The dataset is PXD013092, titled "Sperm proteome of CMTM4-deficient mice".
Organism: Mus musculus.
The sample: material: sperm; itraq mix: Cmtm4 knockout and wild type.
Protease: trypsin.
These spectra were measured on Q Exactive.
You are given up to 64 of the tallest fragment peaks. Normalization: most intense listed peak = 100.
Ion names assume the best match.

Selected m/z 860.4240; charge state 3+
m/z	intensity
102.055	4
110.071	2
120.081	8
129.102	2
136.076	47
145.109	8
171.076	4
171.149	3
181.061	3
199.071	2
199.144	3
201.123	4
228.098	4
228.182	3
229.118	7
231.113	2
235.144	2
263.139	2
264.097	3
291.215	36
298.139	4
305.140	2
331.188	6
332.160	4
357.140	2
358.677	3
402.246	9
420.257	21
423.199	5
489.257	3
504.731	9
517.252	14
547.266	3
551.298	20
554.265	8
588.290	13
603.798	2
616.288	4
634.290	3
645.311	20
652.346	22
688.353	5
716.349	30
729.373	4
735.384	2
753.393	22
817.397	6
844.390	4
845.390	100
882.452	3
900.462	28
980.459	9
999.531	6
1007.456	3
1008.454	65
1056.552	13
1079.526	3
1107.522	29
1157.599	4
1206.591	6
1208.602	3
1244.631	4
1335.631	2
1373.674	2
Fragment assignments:
immonium E 102.06
immonium F 120.08
immonium Y 136.08
cleaved tag 145.11
internal VV-CO 171.15
internal VV 199.14
internal VE-CO 201.12
internal VE 229.12
internal YV-CO 235.14
internal YV 263.14
y1+ 291.22
b1+ 331.19
y2-H2O+ 402.25
y2+ 420.26
a3+ 489.26
b3+ 517.25
y3+ 551.30
b4+ 588.29
b5+ 645.31
y4+ 652.35
a6+ 688.35
b6+ 716.35
y5-H2O+ 735.38
y5+ 753.39
a7+ 817.40
b7+ 845.39
y6-H2O+ 882.45
y6+ 900.46
a8+ 980.46
y7+ 999.53
b8+ 1008.45
y8+ 1056.55
a9+ 1079.53
b9+ 1107.52
y9+ 1157.60
b10+ 1206.59
y10+ 1244.63
b11+ 1335.63
y11+ 1373.67
Peptide matches:
- (itraq4)-WGEAGAEYVVESTGVFTTMEK(itraq4), probability 99%
PTMs: an iTRAQ 4-plex tag on the N-terminus and an iTRAQ 4-plex tag on K21 | Elemental formula: C110[13C]6H175N25[15N]2O37S | Theoretical neutral mass: 2578.2505 Da | Cleavages seen: 19 of 20 | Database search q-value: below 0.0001 | Measured neutral mass: 2578.250 Da | Residues the ladder does not order: G2-E3